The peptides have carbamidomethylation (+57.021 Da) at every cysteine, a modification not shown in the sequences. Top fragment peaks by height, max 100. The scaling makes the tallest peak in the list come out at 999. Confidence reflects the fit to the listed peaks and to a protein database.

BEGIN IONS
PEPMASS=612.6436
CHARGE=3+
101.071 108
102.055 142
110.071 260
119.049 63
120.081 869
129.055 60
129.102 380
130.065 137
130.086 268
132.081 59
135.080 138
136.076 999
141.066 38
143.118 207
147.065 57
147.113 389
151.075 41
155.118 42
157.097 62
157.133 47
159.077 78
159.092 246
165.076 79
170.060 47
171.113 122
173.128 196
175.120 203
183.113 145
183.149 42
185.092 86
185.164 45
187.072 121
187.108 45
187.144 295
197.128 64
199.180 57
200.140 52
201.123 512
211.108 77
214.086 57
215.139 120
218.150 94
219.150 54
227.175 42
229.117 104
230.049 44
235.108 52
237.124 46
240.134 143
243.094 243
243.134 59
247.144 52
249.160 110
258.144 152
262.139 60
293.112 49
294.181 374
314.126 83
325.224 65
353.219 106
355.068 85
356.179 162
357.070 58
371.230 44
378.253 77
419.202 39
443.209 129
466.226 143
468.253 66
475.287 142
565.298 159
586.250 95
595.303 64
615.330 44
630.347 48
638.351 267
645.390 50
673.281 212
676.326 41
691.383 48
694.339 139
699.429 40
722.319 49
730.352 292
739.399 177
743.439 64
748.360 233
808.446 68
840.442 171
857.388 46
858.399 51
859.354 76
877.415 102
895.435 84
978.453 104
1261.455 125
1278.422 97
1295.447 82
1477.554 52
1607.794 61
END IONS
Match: EVTRFDFTTTYGSLAK (99%)
Modified residues: none | Molecular formula: C83H126N20O27 | Error: -0.6 ppm | Matched intensity: 45% | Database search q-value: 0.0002 | Measured neutral mass: 1834.909 Da | Order taken from the database: E1-V2, T3-D6, G12-L14
Peak assignments: Imm-Y 136.076 | Imm-F 120.081 | a2+ 201.123 | y1+ 147.113 | y1-H2O+ 129.102 | b6-H2O+ 730.352 | y1-NH3+ 130.086 | y6+ 638.351 | b6+ 748.360 | y7+ 739.399 | y8+ 840.442 | internal GSL 258.144 | internal GSL-H2O 240.134 | y5+ 475.287 | a1+ 102.055 | b2+ 229.117 | b7-H2O+ 877.415 | y2+ 218.150 | b7+ 895.435 | b2-H2O+ 211.108 | b4-H2O+ 468.253 | y14+ 1607.794 | y2-H2O+ 200.140 | b5-H2O+ 615.330 | internal RFD 419.202

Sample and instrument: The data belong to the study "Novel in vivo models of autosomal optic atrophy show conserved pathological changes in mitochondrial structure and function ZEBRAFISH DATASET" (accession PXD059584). The sample was sourced from Danio rerio. Recorded for this sample: material: larval heads. Enzymatic digestion was performed using trypsin. Instrument: Q Exactive. Where isotope peaks gave a fragment's charge, it was converted to its singly charged m/z.